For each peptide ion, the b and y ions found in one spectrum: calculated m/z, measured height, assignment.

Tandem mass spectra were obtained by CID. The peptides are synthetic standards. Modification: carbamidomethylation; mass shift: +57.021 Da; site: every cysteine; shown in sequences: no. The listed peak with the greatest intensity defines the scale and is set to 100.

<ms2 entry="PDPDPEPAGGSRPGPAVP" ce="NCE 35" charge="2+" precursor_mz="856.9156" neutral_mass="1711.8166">
<productMz>425.167 440.250 531.788 537.303 644.836 651.262 693.404 702.349 748.315 749.850 750.876 780.436 799.384 808.389 819.352 837.458 876.373 894.479 965.516 1020.427 1062.569 1176.528 1191.612 1288.664 1330.602 1500.744</productMz>
<int>22 2 5 5 32 10 36 2 2 9 100 2 81 8 5 3 1 8 3 1 45 7 2 73 1 1</int>
<ann>"b4" "y5" "y12^2" "y6" "y14^2" "b6" "y7" "y15^2" "b7" "b16^2" "y16^2" "y8" "b17^2" "y17^2" "b8" "y9" "b9" "y10" "y11" "b11" "y12" "b12" "y13" "y14" "b14" "y16"</ann>
</ms2>

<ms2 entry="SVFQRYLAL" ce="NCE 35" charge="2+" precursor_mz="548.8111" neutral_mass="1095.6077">
<productMz>187.108 203.139 316.223 334.176 382.227 391.203 447.745 455.761 462.235 479.286 483.264 505.295 618.336 635.388 763.446 781.399 894.483 910.515 965.520</productMz>
<int>5 29 4 4 2 2 8 73 4 6 100 4 7 11 14 9 72 30 19</int>
<ann>"b2" "y2" "y3" "b3" "y6^2" "b6^2" "b7^2" "y7^2" "b4" "y4" "b8^2" "y8^2" "b5" "y5" "y6" "b6" "b7" "y7" "b8"</ann>
</ms2>

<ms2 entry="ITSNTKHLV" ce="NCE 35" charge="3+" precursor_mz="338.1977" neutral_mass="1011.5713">
<productMz>215.139 231.170 323.182 391.711 399.727 448.253 450.251</productMz>
<int>5 2 7 5 39 5 100</int>
<ann>"b2" "y2" "b6^2" "b7^2" "y7^2" "b8^2" "y8^2"</ann>
</ms2>

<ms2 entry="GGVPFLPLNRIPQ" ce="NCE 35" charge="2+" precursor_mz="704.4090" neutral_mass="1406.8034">
<productMz>244.129 357.213 458.240 475.793 513.314 526.306 571.324 582.848 597.853 627.357 631.374 647.388 668.377 675.898 781.461 837.494 895.504 950.578 1051.605 1097.647 1164.689 1194.699 1261.742</productMz>
<int>23 2 2 2 3 2 31 6 100 3 16 8 6 4 2 60 2 7 3 2 55 2 1</int>
<ann>"y2" "y3" "b5" "y8^2" "y4" "b10^2" "b6" "b11^2" "y10^2" "y5" "b12^2" "y11^2" "b7" "y12^2" "b8" "y7" "b9" "y8" "b10" "y9" "b11" "y10" "b12"</ann>
</ms2>

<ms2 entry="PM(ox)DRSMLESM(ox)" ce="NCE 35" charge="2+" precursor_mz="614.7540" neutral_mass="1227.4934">
<productMz>245.095 253.085 360.122 382.128 424.194 488.715 495.212 516.224 532.231 603.255 734.296 847.380 869.386 976.423 984.412 1063.455</productMz>
<int>3 55 7 7 7 21 14 7 76 7 24 69 7 100 10 34</int>
<ann>"b2" "y2" "b3" "y3" "b7^2" "b8^2" "y4" "b4" "b9^2" "b5" "b6" "b7" "y7" "b8" "y8" "b9"</ann>
</ms2>

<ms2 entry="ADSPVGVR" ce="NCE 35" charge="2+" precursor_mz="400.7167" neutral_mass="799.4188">
<productMz>175.119 187.071 264.169 274.187 307.685 331.209 430.277 527.330 614.362</productMz>
<int>50 38 38 50 100 62 38 75 75</int>
<ann>"y1" "b2" "y5^2" "y2" "y6^2" "y3" "y4" "y5" "y6"</ann>
</ms2>

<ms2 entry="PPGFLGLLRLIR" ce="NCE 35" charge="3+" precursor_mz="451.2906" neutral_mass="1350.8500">
<productMz>175.119 420.793 477.335 550.869 579.380 589.376 627.906</productMz>
<int>1 3 2 4 22 1 100</int>
<ann>"y1" "y7^2" "y8^2" "y9^2" "y10^2" "b11^2" "y11^2"</ann>
</ms2>